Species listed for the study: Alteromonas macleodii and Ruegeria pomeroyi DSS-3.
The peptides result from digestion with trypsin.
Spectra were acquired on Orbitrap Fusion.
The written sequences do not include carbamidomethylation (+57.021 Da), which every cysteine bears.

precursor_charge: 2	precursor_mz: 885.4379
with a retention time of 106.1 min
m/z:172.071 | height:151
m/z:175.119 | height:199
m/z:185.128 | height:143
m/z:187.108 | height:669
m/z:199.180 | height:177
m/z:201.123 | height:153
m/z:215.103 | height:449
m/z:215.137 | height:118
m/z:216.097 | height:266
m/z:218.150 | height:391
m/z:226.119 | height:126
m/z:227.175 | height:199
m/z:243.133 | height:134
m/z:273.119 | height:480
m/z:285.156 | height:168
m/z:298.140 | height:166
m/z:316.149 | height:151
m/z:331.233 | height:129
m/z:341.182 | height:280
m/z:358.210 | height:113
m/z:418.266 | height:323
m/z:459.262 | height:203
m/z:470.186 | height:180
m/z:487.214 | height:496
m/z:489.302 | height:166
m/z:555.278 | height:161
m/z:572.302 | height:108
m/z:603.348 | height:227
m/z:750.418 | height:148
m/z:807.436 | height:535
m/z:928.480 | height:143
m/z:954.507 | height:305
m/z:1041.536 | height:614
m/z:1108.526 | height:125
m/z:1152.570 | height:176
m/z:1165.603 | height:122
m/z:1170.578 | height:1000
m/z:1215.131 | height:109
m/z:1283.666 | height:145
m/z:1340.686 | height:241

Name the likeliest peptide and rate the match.
DVTNGIESFGFNASIAK 0.99

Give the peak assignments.
internal-NG = 172.071 | internal-IA = 185.128 | a2 = 187.108 | y2-17 = 201.123 | b2 = 215.103 | internal-IE-28 = 215.137 | internal-TN = 216.097 | y2 = 218.150 | internal-IE = 243.133 | internal-TNG = 273.119 | internal-NGI = 285.156 | b3-18 = 298.140 | b3 = 316.149 | y3 = 331.233 | y4 = 418.266 | b5-17 = 470.186 | b5 = 487.214 | y5 = 489.302 | y6 = 603.348 | y7 = 750.418 | y8 = 807.436 | y9 = 954.507 | y10 = 1041.536 | y11-18 = 1152.570 | y11 = 1170.578 | y12 = 1283.666 | y13 = 1340.686

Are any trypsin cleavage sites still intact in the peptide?
It has none.

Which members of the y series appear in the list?
y2, y3, y4, y5, y6, y7, y8, y9, y10, y11, y12 and y13.

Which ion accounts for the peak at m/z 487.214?
That's b5 at m/z 487.214, in other words the first 5 residues (DVTNG), charge 1+.